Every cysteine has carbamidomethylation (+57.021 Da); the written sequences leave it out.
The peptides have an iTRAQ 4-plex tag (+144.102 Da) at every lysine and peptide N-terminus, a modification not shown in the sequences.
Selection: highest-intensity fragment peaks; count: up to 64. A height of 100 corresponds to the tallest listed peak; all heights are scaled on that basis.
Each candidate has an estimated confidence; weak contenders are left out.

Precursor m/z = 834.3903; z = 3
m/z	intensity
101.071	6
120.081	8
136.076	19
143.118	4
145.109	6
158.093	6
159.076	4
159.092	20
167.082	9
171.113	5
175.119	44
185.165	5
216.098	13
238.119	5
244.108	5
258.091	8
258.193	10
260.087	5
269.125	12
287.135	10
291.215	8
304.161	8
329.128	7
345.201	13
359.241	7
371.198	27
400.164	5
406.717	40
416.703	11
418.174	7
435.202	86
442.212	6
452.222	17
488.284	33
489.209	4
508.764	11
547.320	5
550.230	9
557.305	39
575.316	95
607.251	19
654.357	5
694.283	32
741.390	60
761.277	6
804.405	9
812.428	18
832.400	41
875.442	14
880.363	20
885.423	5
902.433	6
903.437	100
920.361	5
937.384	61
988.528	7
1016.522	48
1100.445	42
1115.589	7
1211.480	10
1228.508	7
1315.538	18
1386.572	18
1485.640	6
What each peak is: 101.071 immonium Q; 136.076 immonium Y; 143.118 internal VA-CO; 145.109 whole tag; 158.093 y(1)-NH3; 159.076 internal AS; 159.092 immonium W; 171.113 internal VA; 175.119 y(1); 216.098 internal SQ; 244.108 internal GW; 258.091 internal PC; 258.193 b(1); 260.087 internal SGN[Deamidated]; 287.135 y(2)-NH3; 304.161 y(2); 329.128 internal PCA; 359.241 b(2); 418.174 y(3)-NH3; 435.202 y(3); 442.212 internal PCAL; 488.284 b(3); 547.320 a(4); 550.230 y(4); 557.305 b(4)-H2O; 575.316 b(4); 607.251 y(5); 654.357 b(5)-H2O; 694.283 y(6); 804.405 a(6); 832.400 b(6); 875.442 a(7); 880.363 y(7); 885.423 b(7)-H2O; 903.437 b(7); 920.361 y(8)-NH3; 937.384 y(8); 988.528 a(8); 1016.522 b(8); 1100.445 y(9); 1115.589 b(9); 1211.480 y(10)-NH3; 1228.508 y(10); 1315.538 y(11); 1386.572 y(12); 1485.640 y(13)
Best candidate: LTESPCALVASQYGWSGN[Deamidated]MER
Chance of being right: 99%
PTMs: deamidation on N18
Calculated mass: 2500.1484 Da
Precursor error: +0.2 ppm
Explained intensity: 78%
Bonds covered: 19 of 20
Protein match: Endoplasmin (Hsp90b1, P08113)
Precursor neutral mass: 2500.149 Da
Residues whose order the peaks leave open: P5-C6

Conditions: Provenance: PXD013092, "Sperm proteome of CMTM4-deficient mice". The sample originates from Mus musculus. The sample: material: sperm; itraq mix: Cmtm4 knockout and wild type. Digestion was done with trypsin. Instrument used: Q Exactive.